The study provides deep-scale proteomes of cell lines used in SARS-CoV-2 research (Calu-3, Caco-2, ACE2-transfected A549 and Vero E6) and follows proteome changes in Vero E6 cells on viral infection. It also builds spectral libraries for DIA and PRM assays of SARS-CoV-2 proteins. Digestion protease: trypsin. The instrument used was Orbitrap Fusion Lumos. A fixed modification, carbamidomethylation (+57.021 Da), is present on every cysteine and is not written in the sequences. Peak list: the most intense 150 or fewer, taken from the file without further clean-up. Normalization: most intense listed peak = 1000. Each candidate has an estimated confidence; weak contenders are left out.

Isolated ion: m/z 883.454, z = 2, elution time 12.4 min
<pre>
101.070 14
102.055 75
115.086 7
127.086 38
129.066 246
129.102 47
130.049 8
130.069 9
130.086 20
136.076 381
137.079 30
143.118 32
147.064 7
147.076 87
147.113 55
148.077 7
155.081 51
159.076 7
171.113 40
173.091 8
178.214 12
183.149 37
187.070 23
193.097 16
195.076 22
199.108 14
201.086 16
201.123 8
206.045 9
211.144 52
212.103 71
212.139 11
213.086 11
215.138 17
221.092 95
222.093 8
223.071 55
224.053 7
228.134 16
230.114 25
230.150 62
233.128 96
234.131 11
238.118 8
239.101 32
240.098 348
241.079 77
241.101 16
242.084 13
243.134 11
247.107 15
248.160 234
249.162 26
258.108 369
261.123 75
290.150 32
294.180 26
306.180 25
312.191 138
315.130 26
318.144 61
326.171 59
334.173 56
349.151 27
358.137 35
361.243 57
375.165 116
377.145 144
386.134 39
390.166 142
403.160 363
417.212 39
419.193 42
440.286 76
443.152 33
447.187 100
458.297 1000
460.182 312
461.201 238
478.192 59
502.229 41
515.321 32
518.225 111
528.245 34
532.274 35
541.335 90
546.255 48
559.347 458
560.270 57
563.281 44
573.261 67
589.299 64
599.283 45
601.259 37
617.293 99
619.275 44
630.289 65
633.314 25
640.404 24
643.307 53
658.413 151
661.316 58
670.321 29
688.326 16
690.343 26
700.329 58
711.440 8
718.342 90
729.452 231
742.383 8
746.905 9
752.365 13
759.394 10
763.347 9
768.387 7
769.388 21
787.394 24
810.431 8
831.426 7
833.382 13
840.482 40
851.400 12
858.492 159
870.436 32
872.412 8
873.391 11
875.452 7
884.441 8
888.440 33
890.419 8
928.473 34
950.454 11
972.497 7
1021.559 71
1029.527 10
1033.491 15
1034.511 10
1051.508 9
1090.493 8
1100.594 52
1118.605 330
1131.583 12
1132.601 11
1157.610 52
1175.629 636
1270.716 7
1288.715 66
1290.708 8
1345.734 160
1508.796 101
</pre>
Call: EQYGLGPYEAVTPLTK - very strong, 99%
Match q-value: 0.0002; Neutral mass: 1764.893 Da; Residues the ladder does not order: E1-Q2
Labelled peaks: {"147.113": "y1", "248.160": "y2", "361.243": "y3", "458.297": "y4", "559.347": "y5", "658.413": "y6", "729.452": "y7", "858.492": "y8", "1021.559": "y9", "1118.605": "y10", "1175.629": "y11", "1288.715": "y12", "1345.734": "y13", "1508.796": "y14", "258.108": "b2", "478.192": "b4", "129.102": "y1-H2O", "130.086": "y1-NH3", "230.150": "y2-H2O", "440.286": "y4-H2O", "541.335": "y5-H2O", "640.404": "y6-H2O", "711.440": "y7-H2O", "840.482": "y8-H2O", "1100.594": "y10-H2O", "1157.610": "y11-H2O", "240.098": "b2-H2O", "241.079": "b2-NH3", "403.160": "b3-H2O", "460.182": "b4-H2O", "573.261": "b5-H2O", "630.289": "b6-H2O", "1090.493": "b10-H2O", "102.055": "a1", "230.114": "a2", "127.086": "int(GP-CO)", "143.118": "int(GL-CO)", "155.081": "int(GP)", "171.113": "int(GL)", "173.091": "int(EA-CO)", "183.149": "int(PL-CO)", "193.097": "int(YG-CO)", "199.108": "int(TP)", "201.086": "int(EA)", "201.123": "int(VT)", "211.144": "int(PL)", "215.138": "int(LT)", "221.092": "int(YG)", "228.134": "int(GLG)", "233.128": "int(PY-CO)", "261.123": "int(PY)", "294.180": "int(TPL-H2O)", "312.191": "int(TPL)", "318.144": "int(GPY)", "334.173": "int(YGL)", "349.151": "int(QYG)", "390.166": "int(PYE)", "447.187": "int(GPYE)", "461.201": "int(PYEA)", "560.270": "int(PYEAV)", "661.316": "int(PYEAVT)", "101.070": "Imm-Q", "136.076": "Imm-Y", "137.079": "Imm-Y+i", "222.093": "int(YG)+i", "234.131": "int(PY-CO)+i", "241.101": "b2-H2O+i", "242.084": "b2-NH3+i", "249.162": "y2+i"}